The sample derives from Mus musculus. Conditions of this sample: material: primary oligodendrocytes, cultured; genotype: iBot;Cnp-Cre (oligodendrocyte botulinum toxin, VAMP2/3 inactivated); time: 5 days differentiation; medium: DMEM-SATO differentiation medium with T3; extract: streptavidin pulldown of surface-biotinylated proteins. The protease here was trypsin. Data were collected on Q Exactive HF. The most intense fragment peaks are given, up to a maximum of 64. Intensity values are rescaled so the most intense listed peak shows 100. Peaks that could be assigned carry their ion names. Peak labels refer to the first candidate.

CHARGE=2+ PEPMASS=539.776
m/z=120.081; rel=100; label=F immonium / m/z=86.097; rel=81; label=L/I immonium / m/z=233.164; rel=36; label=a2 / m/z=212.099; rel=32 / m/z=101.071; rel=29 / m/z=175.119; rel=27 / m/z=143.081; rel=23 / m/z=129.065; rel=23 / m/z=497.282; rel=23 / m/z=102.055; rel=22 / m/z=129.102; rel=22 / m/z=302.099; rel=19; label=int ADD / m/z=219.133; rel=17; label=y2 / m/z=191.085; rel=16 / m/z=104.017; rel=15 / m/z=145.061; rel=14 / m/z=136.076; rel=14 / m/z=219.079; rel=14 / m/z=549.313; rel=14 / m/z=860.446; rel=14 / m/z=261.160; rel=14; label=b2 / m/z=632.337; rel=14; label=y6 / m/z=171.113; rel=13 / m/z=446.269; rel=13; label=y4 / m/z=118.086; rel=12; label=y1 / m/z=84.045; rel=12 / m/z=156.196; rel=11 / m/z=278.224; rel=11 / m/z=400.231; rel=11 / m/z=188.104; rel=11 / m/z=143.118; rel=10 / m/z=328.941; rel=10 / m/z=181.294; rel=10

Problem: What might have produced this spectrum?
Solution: FLADDALNTV (prob. 98%)